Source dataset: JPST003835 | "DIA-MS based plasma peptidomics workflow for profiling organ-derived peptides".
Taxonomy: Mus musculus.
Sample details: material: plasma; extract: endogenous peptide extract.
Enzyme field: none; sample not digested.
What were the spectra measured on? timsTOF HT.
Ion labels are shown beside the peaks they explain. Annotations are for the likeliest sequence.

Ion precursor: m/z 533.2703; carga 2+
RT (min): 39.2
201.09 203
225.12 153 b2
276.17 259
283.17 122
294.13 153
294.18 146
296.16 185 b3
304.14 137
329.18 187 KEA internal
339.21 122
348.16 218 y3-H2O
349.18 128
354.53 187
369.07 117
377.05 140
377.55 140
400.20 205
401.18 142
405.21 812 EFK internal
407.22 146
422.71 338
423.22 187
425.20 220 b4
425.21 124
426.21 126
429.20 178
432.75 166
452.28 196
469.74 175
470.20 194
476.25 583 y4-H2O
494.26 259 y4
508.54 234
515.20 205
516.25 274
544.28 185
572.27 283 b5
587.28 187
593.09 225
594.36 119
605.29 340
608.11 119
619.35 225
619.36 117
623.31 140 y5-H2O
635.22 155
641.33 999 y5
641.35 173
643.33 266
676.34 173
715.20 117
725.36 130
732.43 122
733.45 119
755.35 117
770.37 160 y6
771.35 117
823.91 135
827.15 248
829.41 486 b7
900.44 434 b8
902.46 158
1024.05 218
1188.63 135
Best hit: [Gln->pyro-Glu]-QIAEFKEAF
Probability correct: 0.99
Modified residues: cyclisation to pyroglutamate on the N-terminus; Molecular formula: C51H72N10O15; Precursor mass error: +7.7 ppm; Explained intensity: 37%; Bonds covered: 6 of 8; Measured neutral mass: 1064.526 Da; Stretches of unproven order: Q1-I2, K6-E7